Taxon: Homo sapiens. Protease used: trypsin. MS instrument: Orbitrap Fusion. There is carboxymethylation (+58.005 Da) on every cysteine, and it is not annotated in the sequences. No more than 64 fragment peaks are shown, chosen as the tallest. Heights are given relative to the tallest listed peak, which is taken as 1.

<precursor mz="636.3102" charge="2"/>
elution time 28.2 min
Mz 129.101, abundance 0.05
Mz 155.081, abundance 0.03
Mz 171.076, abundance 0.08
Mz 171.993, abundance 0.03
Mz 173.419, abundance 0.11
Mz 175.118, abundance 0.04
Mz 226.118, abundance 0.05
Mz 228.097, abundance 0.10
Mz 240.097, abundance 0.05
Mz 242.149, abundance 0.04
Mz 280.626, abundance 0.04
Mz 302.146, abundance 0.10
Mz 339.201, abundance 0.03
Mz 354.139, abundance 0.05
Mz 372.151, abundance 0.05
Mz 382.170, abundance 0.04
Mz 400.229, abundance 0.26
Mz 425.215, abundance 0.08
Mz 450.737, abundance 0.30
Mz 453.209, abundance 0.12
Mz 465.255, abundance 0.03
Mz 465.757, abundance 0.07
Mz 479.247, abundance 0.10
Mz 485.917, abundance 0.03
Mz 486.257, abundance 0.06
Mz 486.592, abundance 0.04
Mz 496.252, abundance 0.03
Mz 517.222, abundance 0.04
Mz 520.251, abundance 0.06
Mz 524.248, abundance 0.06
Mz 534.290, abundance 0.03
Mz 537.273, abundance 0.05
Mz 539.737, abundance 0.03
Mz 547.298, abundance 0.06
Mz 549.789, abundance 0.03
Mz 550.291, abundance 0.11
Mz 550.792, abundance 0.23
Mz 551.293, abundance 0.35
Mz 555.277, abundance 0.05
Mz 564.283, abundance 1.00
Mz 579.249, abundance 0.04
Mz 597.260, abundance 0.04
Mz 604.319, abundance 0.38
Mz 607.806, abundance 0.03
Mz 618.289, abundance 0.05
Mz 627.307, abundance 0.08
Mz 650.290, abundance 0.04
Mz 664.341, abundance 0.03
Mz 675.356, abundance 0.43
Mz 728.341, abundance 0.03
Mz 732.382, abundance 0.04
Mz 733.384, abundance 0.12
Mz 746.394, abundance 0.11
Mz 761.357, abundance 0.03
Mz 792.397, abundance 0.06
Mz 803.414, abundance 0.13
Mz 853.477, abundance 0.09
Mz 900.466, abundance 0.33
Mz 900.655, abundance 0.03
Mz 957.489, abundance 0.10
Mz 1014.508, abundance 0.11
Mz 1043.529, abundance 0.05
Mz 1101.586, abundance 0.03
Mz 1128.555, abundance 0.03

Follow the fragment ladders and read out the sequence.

The precursor, m/z 636.3102 with charge state 2+, has neutral mass 1270.606 Da.

Reading the y ions from the C-terminus, with water plus a proton (19.018) as the start:
y1 175.118: +156.100 = R
y? 400.229: +225.111 = tentatively P + Q, order unknown
y? 547.298: +147.069 = F
y? 604.319: +57.021 = G
y? 675.356: +71.037 = A
y? 746.394: +71.038 = A
y? 803.414: +57.020 = G
y? 900.466: +97.052 = P
y? 957.489: +57.023 = G
y? 1014.508: +57.019 = G
How far from the last y ion to MH+? 257.11 = tentatively A + W, or E + Q, order unknown

b ladder as read from the N-terminus, with a proton (1.007) as the base:
b? 372.151: +371.144 = a gap, not read here
b? 597.260: +225.109 = tentatively P + Q, order unknown

Putting the steps together: [gap 257.11]GGPGAAGF[gap 225.111]R. This is not a full sequence.

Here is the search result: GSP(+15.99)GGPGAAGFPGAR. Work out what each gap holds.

GSP(+15.99) weighs 257.101, for the gap of 257.11.
PGA weighs 225.111, for the gap of 225.111.
Whole peptide: calculated 1270.605 Da, measured 1270.606.

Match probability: 0.90
Labelled peaks:
- int. GP, 155.081
- int. P(+15.99)G, 171.076
- y1, 175.118
- int. PGA, 226.118
- int. P(+15.99)GG, 228.097
- b3-H2O, 240.097
- b5-H2O, 354.139
- b5, 372.151
- int. P(+15.99)GGPG, 382.170
- y4, 400.229
- y10²⁺, 450.737
- int. P(+15.99)GGPGA, 453.209
- y11²⁺, 479.247
- y5, 547.298
- y13²⁺, 564.283
- b8-H2O, 579.249
- b8, 597.260
- y6, 604.319
- precursor-H2O²⁺, 627.307
- b9-H2O, 650.290
- y7, 675.356
- y8, 746.394
- y9, 803.414
- y10, 900.466
- y11, 957.489
- y12, 1014.508